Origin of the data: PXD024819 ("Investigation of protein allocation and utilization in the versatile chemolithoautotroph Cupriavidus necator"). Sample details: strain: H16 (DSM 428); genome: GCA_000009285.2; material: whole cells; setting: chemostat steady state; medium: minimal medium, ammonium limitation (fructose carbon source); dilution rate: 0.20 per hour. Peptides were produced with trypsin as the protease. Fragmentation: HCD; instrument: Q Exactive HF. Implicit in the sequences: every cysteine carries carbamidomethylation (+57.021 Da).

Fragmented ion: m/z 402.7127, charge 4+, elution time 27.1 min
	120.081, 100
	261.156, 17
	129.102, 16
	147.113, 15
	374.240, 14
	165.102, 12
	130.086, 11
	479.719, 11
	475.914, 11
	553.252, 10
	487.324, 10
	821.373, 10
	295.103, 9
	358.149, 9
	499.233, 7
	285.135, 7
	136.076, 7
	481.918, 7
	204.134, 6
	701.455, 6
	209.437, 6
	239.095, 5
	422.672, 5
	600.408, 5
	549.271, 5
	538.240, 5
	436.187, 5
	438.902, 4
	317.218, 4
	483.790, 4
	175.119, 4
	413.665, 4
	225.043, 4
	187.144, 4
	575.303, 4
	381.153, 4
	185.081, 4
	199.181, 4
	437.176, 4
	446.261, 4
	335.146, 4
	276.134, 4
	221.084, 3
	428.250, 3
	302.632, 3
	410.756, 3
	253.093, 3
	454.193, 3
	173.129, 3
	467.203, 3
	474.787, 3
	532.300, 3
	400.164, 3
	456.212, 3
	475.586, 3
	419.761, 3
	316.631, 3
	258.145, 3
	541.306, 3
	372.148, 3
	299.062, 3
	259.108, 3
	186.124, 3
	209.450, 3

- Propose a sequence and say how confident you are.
  FQGGHN[Deamidated]AGHTLIIGGK (confidence 98%)

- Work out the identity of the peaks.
  * 120.081 = imm(F)
* 129.102 = y1-H2O
* 130.086 = y1-NH3
* 147.113 = y1
* 186.124 = y2-H2O
* 204.134 = y2
* 253.093 = int. HN[Deamidated]
* 259.108 = b2-NH3
* 261.156 = y3
* 276.134 = b2
* 374.240 = y4
* 381.153 = int. GHN[Deamidated]A
* 410.756 = y8-H2O^2+
* 419.761 = y8^2+
* 454.193 = b9^2+
* 474.787 = y10-H2O^2+
* 483.790 = y10^2+
* 487.324 = y5
* 532.300 = y11-H2O^2+
* 541.306 = y11^2+
* 600.408 = y6
* 701.455 = y7